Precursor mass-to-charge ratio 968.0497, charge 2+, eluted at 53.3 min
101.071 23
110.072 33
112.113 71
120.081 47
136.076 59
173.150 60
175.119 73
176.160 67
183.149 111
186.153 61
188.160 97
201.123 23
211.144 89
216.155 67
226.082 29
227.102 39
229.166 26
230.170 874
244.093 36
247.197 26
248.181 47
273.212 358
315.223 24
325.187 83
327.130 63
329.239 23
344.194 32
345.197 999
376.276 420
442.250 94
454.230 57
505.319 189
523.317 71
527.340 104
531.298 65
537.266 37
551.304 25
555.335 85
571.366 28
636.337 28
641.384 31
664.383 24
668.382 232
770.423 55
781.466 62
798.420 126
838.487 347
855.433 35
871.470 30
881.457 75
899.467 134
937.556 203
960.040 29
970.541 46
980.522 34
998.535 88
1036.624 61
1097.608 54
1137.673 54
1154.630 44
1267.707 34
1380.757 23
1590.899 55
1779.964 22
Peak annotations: 376.276 [y1], 505.319 [y2], 668.382 [y3], 781.466 [y4], 838.487 [y5], 937.556 [y6], 1036.624 [y7], 1137.673 [y8], 1380.757 [y10], 1590.899 [y12], 345.197 [b1], 442.250 [b2], 555.335 [b3], 798.420 [b5], 899.467 [b6], 998.535 [b7], 1097.608 [b8], 1154.630 [b9], 1267.707 [b10], 881.457 [b6-H2O], 980.522 [b7-H2O], 527.340 [a3], 770.423 [a5], 871.470 [a6], 970.541 [a7], 183.149 [internal PL-CO], 201.123 [internal TV], 211.144 [internal PL], 226.082 [internal NE-H2O], 244.093 [internal NE], 325.187 [internal PLN], 454.230 [internal PLNE], 136.076 [imm Y], 230.170 [tag ion]
Top candidate: [TMT6plex]-DPLNETVVGLYQ[Deamidated]K[TMT6plex]
ID confidence: 99%
Other candidates: none
PTMs: a TMT 6/10/11-plex tag on the N-terminus, deamidation on Q12 and a TMT 6/10/11-plex tag on K13; Calculated mass: 1934.0766 Da; Mass error: +4.2 ppm; Share of listed intensity explained: 75%; Backbone bonds with an ion: 11 of 12; Precursor neutral mass: 1934.085 Da

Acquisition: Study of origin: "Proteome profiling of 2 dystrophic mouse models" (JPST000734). Sample: Mus musculus. Sample conditions: strain: C57BL/6 background; material: tibialis anterior muscle; health: mixed: healthy and Duchenne muscular dystrophy models; time: 80 weeks of age; multiplexed genotypes: wild type, mdx, mdx52 (3 mice each); fraction: IEF fraction 24. Digest: trypsin. Mass spectrometer Q Exactive, fragmentation HCD.